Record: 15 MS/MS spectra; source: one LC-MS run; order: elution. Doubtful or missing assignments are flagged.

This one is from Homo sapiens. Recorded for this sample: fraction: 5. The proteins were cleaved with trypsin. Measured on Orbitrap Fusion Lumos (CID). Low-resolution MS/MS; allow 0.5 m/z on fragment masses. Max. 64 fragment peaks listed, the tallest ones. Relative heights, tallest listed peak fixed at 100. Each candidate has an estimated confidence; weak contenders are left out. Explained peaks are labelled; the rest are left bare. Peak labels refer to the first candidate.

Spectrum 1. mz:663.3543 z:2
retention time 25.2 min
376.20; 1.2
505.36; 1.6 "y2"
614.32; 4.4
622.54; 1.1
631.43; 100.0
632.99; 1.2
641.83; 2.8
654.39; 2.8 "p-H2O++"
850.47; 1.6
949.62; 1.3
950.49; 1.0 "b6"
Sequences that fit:
- (tmt)-M(ox)VSEEEK(tmt) (0.90)
Theoretical neutral mass: 1324.6950 Da
Bond coverage: 2 of 6
Residues whose order the peaks leave open: M1-E5

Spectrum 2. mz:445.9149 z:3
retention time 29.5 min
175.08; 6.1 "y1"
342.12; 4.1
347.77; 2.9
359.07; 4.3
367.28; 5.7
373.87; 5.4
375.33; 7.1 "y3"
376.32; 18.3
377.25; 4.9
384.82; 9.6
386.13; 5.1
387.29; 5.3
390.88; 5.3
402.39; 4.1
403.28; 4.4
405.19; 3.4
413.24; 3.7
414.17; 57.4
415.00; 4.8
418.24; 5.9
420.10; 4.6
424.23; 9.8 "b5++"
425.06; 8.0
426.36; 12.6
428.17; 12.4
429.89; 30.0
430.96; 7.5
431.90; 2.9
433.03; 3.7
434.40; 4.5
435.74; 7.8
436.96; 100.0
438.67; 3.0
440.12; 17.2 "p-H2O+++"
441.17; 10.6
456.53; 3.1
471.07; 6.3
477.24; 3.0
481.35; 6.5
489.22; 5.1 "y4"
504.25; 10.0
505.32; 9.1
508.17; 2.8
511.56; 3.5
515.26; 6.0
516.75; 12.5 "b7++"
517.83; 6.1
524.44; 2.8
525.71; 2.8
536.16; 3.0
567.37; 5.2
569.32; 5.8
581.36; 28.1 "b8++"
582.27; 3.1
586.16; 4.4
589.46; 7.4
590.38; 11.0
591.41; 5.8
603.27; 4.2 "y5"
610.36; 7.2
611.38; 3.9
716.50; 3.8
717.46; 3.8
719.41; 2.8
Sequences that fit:
- (tmt)-RSLFNNAER (0.99)
Theoretical neutral mass: 1334.7258 Da
Bond coverage: 5 of 8
Residues whose order the peaks leave open: R1-F4

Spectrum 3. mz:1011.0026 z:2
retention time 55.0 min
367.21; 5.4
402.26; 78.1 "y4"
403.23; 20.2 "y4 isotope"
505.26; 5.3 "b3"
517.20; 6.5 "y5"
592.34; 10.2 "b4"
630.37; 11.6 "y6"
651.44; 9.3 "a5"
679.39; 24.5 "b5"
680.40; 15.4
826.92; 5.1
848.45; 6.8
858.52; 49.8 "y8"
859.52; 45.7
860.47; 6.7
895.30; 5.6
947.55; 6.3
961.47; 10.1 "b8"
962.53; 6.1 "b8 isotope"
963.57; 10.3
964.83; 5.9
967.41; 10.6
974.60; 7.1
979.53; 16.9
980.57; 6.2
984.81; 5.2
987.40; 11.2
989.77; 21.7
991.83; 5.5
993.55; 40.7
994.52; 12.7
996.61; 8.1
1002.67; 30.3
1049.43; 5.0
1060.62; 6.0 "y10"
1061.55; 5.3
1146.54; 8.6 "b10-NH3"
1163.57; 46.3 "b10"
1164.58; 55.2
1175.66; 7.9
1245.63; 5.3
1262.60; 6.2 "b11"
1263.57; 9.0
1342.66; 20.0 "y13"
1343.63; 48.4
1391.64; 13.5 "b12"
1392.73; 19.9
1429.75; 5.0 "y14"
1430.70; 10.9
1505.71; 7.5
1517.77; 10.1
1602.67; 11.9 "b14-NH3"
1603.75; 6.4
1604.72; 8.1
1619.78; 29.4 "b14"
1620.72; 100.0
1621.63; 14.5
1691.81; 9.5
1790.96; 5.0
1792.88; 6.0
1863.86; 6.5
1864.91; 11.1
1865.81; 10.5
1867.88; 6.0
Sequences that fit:
- (tmt)-TSSSSPANSDVEIDGIGR (0.99)
Theoretical neutral mass: 2019.9912 Da
Bond coverage: 9 of 17
Residues whose order the peaks leave open: T1-S3, P6-N8, S9-D10, G15-R18

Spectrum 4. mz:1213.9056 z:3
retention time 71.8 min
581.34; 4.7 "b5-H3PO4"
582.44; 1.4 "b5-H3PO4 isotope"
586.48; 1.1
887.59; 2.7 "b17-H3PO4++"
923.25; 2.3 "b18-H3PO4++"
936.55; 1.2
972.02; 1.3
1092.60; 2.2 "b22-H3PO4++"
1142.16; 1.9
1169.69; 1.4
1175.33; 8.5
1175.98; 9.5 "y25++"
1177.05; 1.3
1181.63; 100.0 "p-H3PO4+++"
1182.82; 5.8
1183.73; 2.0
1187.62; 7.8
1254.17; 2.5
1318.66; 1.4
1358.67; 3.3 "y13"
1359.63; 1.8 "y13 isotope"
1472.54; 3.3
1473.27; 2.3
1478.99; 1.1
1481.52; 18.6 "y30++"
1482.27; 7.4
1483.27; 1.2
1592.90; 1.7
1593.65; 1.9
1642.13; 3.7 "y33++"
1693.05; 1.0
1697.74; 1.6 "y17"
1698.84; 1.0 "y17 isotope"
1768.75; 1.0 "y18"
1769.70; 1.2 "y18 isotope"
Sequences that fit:
- (tmt)-GAPGS(ph)PTQERPAGGLGEAPNGAPSVC(cam)AEEGSLGPR (0.60)

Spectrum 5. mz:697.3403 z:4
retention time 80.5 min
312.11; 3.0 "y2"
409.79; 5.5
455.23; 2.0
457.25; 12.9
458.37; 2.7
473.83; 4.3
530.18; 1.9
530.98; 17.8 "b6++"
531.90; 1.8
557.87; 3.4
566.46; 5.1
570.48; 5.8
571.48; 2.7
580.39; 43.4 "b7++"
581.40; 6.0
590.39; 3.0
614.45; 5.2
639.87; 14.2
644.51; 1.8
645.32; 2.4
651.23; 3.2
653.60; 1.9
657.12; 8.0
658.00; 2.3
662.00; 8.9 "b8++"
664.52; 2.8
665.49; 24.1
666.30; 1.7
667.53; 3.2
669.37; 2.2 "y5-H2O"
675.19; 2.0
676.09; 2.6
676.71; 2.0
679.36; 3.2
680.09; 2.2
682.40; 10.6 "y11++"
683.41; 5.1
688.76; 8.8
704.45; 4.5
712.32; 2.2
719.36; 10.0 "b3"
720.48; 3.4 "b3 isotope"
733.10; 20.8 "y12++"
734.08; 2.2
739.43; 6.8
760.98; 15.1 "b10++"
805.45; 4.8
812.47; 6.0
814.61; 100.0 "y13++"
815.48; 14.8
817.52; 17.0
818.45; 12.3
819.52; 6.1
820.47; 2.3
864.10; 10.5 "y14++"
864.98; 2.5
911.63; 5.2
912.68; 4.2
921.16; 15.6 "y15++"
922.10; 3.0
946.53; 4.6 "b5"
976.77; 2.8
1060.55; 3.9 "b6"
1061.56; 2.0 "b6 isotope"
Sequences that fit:
- (tmt)-YYYVQNVYTPVDEHVYPDHR (0.90)
Theoretical neutral mass: 2785.3339 Da
Bond coverage: 8 of 19
Residues whose order the peaks leave open: Y1-Y3, V4-Q5, V11-D18, H19-R20

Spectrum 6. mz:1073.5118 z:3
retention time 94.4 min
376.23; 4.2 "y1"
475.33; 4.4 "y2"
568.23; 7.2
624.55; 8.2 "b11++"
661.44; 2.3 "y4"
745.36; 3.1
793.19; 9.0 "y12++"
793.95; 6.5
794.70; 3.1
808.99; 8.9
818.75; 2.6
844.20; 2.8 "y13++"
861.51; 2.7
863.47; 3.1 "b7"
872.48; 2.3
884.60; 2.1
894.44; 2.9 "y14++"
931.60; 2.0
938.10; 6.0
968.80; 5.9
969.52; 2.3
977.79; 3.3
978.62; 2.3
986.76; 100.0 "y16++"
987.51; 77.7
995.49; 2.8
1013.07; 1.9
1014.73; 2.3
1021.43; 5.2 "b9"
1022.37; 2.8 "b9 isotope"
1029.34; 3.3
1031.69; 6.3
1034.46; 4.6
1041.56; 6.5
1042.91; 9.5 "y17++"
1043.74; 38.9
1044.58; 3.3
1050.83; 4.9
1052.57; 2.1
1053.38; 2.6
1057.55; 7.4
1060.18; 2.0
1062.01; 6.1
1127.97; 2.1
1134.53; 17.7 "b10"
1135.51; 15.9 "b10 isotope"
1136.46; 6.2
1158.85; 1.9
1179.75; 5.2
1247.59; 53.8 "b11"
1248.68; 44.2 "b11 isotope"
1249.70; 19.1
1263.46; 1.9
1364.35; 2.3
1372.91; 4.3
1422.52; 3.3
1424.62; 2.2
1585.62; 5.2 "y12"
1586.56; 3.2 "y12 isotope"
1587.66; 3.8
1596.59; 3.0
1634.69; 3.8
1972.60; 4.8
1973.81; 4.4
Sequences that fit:
- (tmt)-DSGSDTASAIIPSTTPSVDS(ph)DDESVVK(tmt) (0.40)
- (tmt)-DSGSDTASAIIPSTTPS(ph)VDSDDESVVK(tmt) (0.30)
- (tmt)-DSGSDTASAIIPSTTPSVDSDDES(ph)VVK(tmt) (0.10)
- (tmt)-DSGSDTASAIIPSTT(ph)PSVDSDDESVVK(tmt) (0.05)
Same sequence; the site is what is uncertain.

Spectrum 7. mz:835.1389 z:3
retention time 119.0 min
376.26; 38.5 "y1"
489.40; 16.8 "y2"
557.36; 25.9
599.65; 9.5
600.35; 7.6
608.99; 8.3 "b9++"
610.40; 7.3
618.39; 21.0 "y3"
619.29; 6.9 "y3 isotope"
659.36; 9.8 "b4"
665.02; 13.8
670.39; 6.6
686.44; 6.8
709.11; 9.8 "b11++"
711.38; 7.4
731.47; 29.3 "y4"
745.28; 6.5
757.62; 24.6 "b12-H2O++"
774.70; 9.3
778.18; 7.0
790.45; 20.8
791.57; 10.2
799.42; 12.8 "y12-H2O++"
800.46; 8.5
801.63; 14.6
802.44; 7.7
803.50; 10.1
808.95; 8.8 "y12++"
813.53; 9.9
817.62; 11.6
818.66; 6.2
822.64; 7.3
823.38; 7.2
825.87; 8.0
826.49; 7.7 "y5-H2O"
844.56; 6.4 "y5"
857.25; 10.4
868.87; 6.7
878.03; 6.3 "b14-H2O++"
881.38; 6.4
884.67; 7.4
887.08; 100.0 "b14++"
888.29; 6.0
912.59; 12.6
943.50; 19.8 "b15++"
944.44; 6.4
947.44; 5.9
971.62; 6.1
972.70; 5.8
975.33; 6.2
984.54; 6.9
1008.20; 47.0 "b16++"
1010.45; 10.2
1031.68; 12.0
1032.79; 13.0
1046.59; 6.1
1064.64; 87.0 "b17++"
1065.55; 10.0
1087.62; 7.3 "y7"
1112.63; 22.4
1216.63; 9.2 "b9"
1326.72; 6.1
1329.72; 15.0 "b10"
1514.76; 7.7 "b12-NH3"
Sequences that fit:
- (tmt)-NVSETQQSLLSDQILELK(tmt) (0.99)
Theoretical neutral mass: 2502.3947 Da
Bond coverage: 10 of 17
Residues whose order the peaks leave open: N1-E4, T5-Q6, Q7-L9, D12-Q13

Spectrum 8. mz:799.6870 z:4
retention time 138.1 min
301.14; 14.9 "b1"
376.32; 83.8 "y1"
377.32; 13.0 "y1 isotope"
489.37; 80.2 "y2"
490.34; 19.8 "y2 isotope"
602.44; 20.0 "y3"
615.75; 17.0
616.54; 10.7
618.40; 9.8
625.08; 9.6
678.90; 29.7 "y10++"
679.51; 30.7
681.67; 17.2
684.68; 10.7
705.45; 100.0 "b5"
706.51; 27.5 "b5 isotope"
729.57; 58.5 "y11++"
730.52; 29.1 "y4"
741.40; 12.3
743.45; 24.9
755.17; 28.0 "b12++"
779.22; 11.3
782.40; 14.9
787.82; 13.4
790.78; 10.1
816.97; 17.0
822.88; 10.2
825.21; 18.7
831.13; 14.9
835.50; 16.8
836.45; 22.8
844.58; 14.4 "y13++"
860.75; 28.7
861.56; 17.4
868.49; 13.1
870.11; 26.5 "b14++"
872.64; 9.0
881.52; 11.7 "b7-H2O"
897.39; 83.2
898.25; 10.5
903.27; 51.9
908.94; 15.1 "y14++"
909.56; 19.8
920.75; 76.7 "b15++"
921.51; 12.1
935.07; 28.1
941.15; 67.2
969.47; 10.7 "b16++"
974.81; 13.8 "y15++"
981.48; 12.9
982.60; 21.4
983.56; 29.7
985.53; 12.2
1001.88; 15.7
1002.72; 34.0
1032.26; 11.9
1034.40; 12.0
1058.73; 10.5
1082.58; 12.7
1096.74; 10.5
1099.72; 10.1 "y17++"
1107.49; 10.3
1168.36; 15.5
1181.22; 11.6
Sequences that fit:
- (tmt)-APPPLPPVYSMETETPTAEDIQLLK(tmt) (0.99)
Theoretical neutral mass: 3194.7190 Da
Bond coverage: 13 of 24
Residues whose order the peaks leave open: P2-L5, P6-V8, Y9-S10, T13-E14, T17-I21

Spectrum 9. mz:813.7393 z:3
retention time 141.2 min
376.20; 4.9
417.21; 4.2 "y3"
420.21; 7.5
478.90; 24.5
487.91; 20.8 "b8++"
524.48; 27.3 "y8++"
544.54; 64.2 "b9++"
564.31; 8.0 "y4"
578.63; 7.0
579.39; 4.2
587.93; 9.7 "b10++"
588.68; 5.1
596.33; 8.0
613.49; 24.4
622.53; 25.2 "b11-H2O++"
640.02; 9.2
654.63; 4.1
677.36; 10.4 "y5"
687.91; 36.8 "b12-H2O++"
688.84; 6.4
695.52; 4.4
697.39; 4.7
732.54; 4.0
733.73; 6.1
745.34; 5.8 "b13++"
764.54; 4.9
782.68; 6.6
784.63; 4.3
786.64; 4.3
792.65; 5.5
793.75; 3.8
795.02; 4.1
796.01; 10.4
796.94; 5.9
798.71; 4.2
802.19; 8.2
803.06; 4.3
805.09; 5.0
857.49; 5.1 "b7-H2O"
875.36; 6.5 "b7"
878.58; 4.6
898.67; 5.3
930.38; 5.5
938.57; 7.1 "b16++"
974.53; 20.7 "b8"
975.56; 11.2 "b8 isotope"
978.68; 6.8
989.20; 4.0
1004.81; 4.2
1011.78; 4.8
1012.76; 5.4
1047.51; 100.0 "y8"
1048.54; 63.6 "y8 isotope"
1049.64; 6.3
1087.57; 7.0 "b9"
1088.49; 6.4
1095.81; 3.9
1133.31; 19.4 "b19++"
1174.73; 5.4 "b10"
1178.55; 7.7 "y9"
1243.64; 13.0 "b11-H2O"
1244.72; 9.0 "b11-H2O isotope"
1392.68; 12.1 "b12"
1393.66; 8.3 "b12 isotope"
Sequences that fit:
- (tmt)-DGVADSTVISSMPC(cam)LLM(ox)ELR (0.90)
Theoretical neutral mass: 2438.2058 Da
Bond coverage: 11 of 19
Residues whose order the peaks leave open: D1-T7, C14-L15, E18-L19

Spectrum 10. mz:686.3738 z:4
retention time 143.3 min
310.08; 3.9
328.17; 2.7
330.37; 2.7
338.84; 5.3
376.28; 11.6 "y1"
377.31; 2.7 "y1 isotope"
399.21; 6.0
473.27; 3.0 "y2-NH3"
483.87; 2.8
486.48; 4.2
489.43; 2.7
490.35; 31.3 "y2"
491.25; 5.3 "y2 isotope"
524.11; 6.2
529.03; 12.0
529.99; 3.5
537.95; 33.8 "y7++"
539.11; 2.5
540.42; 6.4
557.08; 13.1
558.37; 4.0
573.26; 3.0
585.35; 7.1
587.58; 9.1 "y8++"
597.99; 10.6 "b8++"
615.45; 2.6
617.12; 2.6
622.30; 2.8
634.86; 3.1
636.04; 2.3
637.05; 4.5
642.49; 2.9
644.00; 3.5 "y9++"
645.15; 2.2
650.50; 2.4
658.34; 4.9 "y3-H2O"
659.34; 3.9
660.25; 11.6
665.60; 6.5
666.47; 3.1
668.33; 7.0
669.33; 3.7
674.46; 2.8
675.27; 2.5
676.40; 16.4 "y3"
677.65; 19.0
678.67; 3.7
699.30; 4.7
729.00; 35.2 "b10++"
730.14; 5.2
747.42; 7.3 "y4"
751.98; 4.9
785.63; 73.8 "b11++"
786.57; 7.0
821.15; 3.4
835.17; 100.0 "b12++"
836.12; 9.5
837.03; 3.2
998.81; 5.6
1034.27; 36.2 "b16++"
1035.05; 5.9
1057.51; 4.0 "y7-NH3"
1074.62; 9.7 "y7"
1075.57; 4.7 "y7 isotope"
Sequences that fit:
- (tmt)-EHLIDELDYVLVPTEAWNK(tmt) (0.99)
Theoretical neutral mass: 2741.4682 Da
Bond coverage: 8 of 18
Residues whose order the peaks leave open: E1-D8, Y9-V10, P13-E15

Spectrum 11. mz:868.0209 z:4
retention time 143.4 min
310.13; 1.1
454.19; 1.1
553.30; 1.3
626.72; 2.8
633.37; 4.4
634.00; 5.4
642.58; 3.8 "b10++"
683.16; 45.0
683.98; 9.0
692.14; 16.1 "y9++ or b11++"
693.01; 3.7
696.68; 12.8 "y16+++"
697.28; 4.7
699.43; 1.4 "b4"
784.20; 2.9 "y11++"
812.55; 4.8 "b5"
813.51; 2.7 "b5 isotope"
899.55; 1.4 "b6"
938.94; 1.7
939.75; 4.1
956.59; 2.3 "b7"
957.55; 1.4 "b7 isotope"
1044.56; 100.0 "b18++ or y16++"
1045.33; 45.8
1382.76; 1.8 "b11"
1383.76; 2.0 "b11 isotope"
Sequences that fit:
- (tmt)-NLLEISGPETVPLPNVPSIALPSK(tmt)PAK(tmt) (0.90)
Theoretical neutral mass: 3468.0576 Da
Bond coverage: 7 of 26
Residues whose order the peaks leave open: N1-E4, P8-T10, P12-V16, P17-K27

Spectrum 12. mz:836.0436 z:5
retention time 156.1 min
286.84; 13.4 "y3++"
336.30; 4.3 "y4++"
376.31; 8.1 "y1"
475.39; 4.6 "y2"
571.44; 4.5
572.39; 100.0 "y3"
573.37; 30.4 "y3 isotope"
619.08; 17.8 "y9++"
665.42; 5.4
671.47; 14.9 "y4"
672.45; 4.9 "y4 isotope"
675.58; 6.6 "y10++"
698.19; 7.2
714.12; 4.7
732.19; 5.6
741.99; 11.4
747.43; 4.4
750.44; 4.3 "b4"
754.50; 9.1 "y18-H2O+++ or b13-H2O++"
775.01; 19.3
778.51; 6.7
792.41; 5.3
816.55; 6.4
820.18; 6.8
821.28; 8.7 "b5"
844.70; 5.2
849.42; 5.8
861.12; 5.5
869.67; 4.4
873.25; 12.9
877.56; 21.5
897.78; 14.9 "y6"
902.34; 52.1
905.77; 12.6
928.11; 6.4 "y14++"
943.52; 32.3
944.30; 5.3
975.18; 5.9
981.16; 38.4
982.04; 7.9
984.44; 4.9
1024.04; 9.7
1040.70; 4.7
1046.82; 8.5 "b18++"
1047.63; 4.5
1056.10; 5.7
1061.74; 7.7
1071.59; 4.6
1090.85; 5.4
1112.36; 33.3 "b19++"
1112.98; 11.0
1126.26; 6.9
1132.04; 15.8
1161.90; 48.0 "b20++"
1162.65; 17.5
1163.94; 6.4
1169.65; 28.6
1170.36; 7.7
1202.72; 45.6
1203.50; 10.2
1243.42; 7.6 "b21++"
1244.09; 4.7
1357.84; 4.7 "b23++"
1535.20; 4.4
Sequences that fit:
- (tmt)-YPLFASGSDDGSVIVC(cam)HGMVYNDLLQNPLLVPVK(tmt) (0.90)
Theoretical neutral mass: 4175.1841 Da
Bond coverage: 14 of 33
Residues whose order the peaks leave open: Y1-F4, S6-G18, N22-D23, Q26-P28

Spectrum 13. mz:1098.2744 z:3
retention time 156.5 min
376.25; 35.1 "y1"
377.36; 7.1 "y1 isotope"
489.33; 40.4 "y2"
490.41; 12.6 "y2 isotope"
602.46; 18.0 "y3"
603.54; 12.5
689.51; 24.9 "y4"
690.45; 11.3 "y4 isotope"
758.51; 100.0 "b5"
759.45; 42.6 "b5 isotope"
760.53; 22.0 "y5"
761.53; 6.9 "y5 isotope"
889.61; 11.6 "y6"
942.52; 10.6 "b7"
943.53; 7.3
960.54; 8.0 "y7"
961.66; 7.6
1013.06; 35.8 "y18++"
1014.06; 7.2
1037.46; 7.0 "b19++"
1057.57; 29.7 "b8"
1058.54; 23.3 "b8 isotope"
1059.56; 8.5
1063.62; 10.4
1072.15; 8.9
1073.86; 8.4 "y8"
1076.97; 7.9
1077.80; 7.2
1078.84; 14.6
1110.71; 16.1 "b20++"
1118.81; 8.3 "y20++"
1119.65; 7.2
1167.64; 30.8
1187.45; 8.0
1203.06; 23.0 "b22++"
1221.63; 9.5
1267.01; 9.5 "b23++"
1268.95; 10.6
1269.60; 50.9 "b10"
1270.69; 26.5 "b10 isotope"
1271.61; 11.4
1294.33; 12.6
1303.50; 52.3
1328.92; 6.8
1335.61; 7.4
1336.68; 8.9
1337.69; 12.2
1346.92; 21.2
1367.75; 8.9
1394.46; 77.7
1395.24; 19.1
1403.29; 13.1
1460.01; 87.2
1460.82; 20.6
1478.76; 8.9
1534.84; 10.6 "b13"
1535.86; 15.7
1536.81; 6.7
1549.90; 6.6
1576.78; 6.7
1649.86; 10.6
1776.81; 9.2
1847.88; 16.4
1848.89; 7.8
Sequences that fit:
- (tmt)-TVTQVPSDPDPPAPLAEGAFLAEASLLK(tmt) (0.90)
Theoretical neutral mass: 3291.8008 Da
Bond coverage: 14 of 27
Residues whose order the peaks leave open: T1-V5, P6-S7, P9-D10, P11-A13, P14-A19

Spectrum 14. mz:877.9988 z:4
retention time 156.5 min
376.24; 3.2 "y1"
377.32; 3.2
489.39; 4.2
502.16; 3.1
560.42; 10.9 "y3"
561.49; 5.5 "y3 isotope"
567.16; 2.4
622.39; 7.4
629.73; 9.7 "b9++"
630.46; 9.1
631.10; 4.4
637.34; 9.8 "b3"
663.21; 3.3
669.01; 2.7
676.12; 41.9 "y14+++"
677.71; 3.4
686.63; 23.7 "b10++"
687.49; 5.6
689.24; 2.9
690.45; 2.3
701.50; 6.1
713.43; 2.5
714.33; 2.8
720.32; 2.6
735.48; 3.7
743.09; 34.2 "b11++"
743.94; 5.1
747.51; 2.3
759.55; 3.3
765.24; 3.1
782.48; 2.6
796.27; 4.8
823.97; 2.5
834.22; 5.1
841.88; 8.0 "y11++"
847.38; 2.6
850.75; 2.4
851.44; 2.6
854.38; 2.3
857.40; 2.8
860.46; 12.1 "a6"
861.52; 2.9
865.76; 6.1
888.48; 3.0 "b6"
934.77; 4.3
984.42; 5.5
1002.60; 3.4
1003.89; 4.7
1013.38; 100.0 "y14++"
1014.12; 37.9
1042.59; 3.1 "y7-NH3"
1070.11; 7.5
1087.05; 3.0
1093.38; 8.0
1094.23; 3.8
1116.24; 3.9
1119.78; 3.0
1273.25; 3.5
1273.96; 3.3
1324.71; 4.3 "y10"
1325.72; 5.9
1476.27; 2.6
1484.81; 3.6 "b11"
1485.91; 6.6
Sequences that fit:
- (tmt)-EFMPPGLQELIPFVK(tmt)PAPIEQEPSK(tmt) (0.90)
Theoretical neutral mass: 3507.9660 Da
Bond coverage: 9 of 24
Residues whose order the peaks leave open: E1-M3, P4-G6, L7-E9, P12-V14, P16-E22, P23-S24

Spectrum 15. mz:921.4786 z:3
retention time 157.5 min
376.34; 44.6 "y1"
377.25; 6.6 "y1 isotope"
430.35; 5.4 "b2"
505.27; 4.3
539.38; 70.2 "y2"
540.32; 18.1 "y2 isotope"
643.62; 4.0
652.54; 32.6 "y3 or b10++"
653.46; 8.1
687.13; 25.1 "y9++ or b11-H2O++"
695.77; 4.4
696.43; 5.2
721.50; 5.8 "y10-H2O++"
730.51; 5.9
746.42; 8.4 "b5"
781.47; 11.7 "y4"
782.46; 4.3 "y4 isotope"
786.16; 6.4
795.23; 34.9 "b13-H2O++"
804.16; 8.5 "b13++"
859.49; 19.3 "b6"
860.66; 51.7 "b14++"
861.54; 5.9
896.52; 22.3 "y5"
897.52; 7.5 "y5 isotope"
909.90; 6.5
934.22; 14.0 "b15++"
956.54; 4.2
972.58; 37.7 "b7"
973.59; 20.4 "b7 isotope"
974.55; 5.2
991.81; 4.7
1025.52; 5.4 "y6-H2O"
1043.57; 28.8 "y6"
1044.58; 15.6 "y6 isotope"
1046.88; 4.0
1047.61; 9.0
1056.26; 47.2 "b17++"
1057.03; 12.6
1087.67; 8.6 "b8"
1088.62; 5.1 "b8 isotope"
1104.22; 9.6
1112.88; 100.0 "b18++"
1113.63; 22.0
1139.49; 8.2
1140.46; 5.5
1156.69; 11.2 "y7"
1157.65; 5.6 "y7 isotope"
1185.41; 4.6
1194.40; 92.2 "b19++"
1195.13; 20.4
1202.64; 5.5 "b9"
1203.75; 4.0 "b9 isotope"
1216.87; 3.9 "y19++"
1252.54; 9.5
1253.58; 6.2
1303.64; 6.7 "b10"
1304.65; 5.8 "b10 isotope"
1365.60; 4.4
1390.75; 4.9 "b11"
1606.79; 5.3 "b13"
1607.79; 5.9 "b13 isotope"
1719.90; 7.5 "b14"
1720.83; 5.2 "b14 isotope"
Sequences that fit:
- (tmt)-TVANMLIDDTSSEIFDELYK(tmt) (0.99)
Theoretical neutral mass: 2761.4138 Da
Bond coverage: 16 of 19
Residues whose order the peaks leave open: A3-M5, S12-E13